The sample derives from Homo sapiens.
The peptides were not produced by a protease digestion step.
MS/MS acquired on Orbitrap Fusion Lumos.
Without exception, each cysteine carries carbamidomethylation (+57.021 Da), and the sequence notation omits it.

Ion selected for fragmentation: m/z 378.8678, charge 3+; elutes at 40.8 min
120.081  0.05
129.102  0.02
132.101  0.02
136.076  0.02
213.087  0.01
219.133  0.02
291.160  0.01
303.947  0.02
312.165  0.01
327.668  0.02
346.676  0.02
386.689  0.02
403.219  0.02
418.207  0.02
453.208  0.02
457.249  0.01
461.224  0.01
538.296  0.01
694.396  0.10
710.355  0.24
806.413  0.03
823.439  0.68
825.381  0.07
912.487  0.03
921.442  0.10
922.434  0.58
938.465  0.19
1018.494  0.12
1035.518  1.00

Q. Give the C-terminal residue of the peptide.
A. It is leucine or isoleucine (L/I).

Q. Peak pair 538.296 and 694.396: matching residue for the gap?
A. The step is 156.100; arginine (R) has residue mass 156.101 and matches it.

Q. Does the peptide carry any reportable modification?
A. Nope.

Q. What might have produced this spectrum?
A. VPDERRYSL
Posterior probability: 0.99

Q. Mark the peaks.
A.
m/z 1035.518: y8
m/z 823.439: y6
m/z 938.465: y7
m/z 1018.494: y8-NH3
m/z 694.396: y5
m/z 921.442: y7-NH3
m/z 806.413: y6-NH3
m/z 136.076: imm(Y)
m/z 219.133: y2
m/z 132.101: y1
m/z 403.219: y6-H2O++
m/z 213.087: PD internal
m/z 538.296: y4
m/z 461.224: y7-NH3++